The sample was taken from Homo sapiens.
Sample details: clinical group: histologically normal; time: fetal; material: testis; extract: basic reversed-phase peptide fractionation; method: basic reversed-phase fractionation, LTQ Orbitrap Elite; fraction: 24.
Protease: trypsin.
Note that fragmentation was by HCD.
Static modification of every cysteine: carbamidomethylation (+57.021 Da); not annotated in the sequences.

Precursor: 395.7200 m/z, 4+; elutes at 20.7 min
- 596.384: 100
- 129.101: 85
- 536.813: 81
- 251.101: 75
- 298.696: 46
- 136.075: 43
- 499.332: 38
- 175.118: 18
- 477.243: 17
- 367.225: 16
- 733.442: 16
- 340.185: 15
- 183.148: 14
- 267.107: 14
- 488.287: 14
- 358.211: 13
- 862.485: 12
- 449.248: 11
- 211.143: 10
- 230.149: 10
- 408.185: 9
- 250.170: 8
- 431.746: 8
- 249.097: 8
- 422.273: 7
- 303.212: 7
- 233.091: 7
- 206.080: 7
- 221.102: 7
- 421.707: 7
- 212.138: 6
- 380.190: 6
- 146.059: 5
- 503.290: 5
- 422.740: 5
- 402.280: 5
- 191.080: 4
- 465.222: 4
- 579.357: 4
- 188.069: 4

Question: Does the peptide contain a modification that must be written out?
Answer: Negative.

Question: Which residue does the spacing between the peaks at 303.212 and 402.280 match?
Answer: Gap: 99.068 | Match: valine (V) | Residue mass: 99.068

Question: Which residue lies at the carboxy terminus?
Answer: R, that is, arginine.

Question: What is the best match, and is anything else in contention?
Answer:
1. DYTKPLEHPPVKR, 99%

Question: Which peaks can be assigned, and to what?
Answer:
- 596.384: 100 y5
- 129.101: 85 ?
- 536.813: 81 y9(2+)
- 251.101: 75 a2
- 298.696: 46 y5(2+)
- 136.075: 43 Imm-Y
- 499.332: 38 y4
- 175.118: 18 y1
- 477.243: 17 PLEH internal
- 367.225: 16 y6(2+)
- 733.442: 16 y6
- 340.185: 15 PLE internal
- 183.148: 14 PL-CO internal
- 267.107: 14 EH internal
- 488.287: 14 y8(2+)
- 358.211: 13 y9(3+)
- 862.485: 12 y7
- 449.248: 11 ?
- 211.143: 10 PL internal
- 230.149: 10 TK internal
- 408.185: 9 ?
- 250.170: 8 y4(2+)
- 431.746: 8 y7(2+)
- 249.097: 8 EH-H2O internal
- 422.273: 7 PPVK internal
- 303.212: 7 y2
- 233.091: 7 ?
- 206.080: 7 ?
- 221.102: 7 ?
- 421.707: 7 ?
- 212.138: 6 TK-H2O internal
- 380.190: 6 LEH internal
- 146.059: 5 ?
- 503.290: 5 ?
- 422.740: 5 y7-H2O(2+)
- 402.280: 5 y3
- 191.080: 4 ?
- 465.222: 4 ?
- 579.357: 4 y5-NH3
- 188.069: 4 ?

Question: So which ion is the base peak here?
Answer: m/z 596.384 is identified as y5, representing the last 5 residues (PPVKR), charge 1+.

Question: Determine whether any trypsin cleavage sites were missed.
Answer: Total missed: 1 (after K12).